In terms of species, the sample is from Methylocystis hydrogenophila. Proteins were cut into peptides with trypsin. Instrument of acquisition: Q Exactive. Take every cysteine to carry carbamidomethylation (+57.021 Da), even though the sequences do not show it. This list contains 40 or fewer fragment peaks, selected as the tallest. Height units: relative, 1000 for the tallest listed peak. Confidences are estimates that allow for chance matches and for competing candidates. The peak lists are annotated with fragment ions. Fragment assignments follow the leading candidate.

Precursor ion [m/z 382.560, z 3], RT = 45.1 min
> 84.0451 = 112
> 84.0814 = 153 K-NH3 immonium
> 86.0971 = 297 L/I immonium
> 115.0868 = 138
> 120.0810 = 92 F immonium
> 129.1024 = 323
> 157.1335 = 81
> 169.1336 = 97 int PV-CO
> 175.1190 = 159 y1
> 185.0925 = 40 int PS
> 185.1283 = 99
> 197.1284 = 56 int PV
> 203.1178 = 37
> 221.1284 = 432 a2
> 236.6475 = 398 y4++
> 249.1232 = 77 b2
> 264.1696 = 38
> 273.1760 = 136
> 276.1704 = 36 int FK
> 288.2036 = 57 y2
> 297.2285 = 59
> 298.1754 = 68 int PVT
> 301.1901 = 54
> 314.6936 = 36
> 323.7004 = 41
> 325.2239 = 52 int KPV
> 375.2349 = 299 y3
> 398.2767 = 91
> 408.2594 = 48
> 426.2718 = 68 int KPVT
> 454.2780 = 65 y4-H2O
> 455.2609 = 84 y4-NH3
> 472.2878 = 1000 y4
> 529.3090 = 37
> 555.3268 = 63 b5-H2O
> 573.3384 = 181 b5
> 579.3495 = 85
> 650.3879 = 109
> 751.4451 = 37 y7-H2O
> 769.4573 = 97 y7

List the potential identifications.
#1 TFKPVTPSLR: 99%

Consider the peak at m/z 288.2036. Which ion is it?
mz=288.2036; ion=y2; description=the last 2 residues (LR), charge 1+

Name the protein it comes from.
Large ribosomal subunit protein uL2 (rplB, A0A9W6GWY5, Methylocystis echinoides), residues 5 to 14 (shared; other genes: 1).

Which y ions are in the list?
y1, y2, y3, y4 and y7.

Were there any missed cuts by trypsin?
Missed cleavages: none.